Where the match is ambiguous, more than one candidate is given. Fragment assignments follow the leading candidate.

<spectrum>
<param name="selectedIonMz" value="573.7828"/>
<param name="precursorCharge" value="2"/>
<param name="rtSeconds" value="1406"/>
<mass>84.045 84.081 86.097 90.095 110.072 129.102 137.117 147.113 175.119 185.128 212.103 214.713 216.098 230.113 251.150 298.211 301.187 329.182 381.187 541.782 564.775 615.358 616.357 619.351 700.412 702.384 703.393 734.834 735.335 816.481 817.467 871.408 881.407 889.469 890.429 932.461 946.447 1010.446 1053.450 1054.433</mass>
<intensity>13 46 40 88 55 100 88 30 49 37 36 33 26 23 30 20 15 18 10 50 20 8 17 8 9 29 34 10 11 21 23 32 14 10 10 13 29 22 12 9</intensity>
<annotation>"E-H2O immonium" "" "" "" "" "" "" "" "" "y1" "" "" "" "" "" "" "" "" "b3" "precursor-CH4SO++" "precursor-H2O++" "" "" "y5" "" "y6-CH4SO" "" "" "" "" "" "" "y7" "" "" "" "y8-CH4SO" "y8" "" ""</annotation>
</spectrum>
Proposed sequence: K[Label:13C(6)15N(2)]EDM[Oxidation]TYAVR[Label:13C(6)15N(4)], probable
Formula: C35[13C]12H77N7[15N]6O17S; Monoisotopic mass: 1145.5506 Da; Mass error: +0.4 ppm; Bonds covered: 5 of 8; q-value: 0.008

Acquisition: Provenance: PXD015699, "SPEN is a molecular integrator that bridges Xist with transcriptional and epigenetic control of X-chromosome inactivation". The sample originates from Mus musculus. Conditions of this sample: material: nuclear extract; extract: GFP-trap immunoprecipitate. The proteins underwent trypsin digestion. Acquired on Q Exactive HF-X with HCD.